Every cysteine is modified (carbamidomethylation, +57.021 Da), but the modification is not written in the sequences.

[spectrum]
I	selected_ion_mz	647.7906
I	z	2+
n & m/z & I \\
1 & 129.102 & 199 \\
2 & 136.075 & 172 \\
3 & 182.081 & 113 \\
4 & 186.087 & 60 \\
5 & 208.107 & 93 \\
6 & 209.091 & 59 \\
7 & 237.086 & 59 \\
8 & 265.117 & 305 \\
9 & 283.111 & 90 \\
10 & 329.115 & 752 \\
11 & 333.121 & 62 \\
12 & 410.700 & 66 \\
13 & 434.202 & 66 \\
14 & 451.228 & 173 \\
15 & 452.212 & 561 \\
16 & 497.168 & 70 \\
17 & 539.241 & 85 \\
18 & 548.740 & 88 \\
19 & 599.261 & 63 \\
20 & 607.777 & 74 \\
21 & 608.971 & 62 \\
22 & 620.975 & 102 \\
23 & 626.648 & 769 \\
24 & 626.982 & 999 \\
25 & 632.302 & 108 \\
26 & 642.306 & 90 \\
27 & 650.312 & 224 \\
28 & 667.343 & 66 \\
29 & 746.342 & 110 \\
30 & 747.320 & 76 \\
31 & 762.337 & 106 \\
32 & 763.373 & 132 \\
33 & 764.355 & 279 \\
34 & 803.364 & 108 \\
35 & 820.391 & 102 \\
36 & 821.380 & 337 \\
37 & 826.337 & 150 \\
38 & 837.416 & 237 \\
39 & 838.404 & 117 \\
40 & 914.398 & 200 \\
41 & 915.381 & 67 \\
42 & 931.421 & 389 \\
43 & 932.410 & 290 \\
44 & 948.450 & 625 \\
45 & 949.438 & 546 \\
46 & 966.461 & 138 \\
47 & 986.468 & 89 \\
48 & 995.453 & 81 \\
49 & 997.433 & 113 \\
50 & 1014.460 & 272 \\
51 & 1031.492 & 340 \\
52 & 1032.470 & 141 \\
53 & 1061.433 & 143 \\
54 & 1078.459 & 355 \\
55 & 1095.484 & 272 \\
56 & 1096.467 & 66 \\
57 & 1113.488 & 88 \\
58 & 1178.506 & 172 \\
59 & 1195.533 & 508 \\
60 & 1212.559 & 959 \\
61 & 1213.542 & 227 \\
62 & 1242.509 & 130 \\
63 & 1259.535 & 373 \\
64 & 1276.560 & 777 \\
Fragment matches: 182.081 (y1), 329.115 (y2), 826.337 (y7), 667.343 (b6), 838.404 (b8), 966.461 (b9), 1113.488 (b10), 265.117 (y2-CH4SO), 497.168 (y4-NH3), 762.337 (y7-CH4SO), 208.107 (b2-H2O), 209.091 (b2-NH3), 451.228 (b4-H2O), 452.212 (b4-NH3), 650.312 (b6-NH3), 763.373 (b7-H2O), 764.355 (b7-NH3), 820.391 (b8-H2O), 821.380 (b8-NH3), 410.700 (b8-H2O++), 948.450 (b9-H2O), 949.438 (b9-NH3), 1095.484 (b10-H2O), 1096.467 (b10-NH3), 548.740 (b10-NH3++), 333.121 (int(GQM[Oxidation])), 136.075 (Y immonium)
Proposed peptide: QPKDPTNGQM[Oxidation]Y
Posterior probability: 0.99
Mods: oxidation on M10; Formula: C54H83N15O20S; Protein match: Ubiquitin conjugation factor E4 A (UBE4A, Q14139); Measured neutral mass: 1293.567 Da

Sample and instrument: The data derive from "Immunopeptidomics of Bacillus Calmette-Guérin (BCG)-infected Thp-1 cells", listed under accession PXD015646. The sample: organism: Homo sapiens infected with Mycobacterium bovis BCG; strain: THP-1; material: macrophage-like cells (PMA-differentiated); treatment: infection with BCG-GFP; extract: HLA class I-bound peptides (W6/32 immunoprecipitation); fraction: pooled even HPLC fractions. Protease treatment was omitted before the peptides were measured. MS instrument: Orbitrap Fusion Lumos.